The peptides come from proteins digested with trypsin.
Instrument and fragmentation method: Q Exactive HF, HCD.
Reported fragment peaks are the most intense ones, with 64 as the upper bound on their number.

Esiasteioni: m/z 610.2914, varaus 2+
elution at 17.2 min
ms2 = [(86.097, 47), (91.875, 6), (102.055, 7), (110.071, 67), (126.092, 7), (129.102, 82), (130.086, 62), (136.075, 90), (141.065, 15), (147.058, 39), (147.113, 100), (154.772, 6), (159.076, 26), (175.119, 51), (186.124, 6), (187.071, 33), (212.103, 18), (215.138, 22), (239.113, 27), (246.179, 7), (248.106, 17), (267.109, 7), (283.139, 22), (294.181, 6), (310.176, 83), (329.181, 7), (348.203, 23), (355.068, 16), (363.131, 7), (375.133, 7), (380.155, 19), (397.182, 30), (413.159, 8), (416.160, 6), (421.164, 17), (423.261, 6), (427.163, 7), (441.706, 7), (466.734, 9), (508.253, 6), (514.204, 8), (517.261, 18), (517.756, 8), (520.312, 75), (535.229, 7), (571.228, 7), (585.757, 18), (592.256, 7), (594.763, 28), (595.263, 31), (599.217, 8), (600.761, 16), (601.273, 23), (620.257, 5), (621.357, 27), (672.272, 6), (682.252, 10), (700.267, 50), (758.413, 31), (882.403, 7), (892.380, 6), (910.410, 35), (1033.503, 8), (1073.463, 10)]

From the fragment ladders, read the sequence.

The precursor at m/z 610.2914, charge 2+, has a neutral mass of 1218.568 Da.

y fragments, read from the C-terminus, starting with one water and one proton (19.018):
y1 147.113: +128.095 = K
y2 310.176: +163.063 = Y
y3 423.261: +113.085 = L/I
y4 520.312: +97.051 = P
y5 621.357: +101.045 = T
y6 758.413: +137.056 = H
y8 1033.503: +275.090 = a gap consistent with C(+71.04) + T, or M(+15.99) + Q
From the final y ion to the whole peptide (MH+): 186.07 = a gap consistent with W, or A + D, or E + G

b series from the N-terminal end, starting value H+ (1.007):
b? 187.071: +186.064 = a gap consistent with W, or A + D, or E + G
b? 599.217: +412.146 = residues not identified by this step
b? 700.267: +101.050 = T
b? 910.410: +210.143 = a gap consistent with L/I + P
b? 1073.463: +163.053 = Y
From the last b ion up to MH+ less water: 128.10 = K

Reading, N- to C-terminus: <186.064><275.090>HTPLYK (unresolved stretches are given as masses). Each L may be isoleucine.

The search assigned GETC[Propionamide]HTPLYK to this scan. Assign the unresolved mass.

The gap of 186.064 is GE, calculated 186.064.
The gap of 275.090 is TC[Propionamide], calculated 275.094.
Its calculated mass is 1218.570 Da, and the precursor gives 1218.568.

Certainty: 99%
Annotated peaks: 147.11 y1; 136.08 imm(Y); 310.18 y2; 129.10 y1-H2O; 520.31 y4; 110.07 imm(H); 130.09 y1-NH3; 700.27 b6; 86.10 imm(L/I); 910.41 b8; 187.07 b2; 758.41 y6; 239.11 int(HT); 621.36 y5; 159.08 a2; 517.26 y8^2; 682.25 b6-H2O; 1073.46 b9; 466.73 y7^2; 1033.50 y8; 514.20 int(TC[Propionamide]HT); 599.22 b5; 413.16 int(TC[Propionamide]H); 571.23 a5; 102.06 imm(E); 892.38 b8-H2O; 672.27 a6; 423.26 y3; 508.25 y8-H2O^2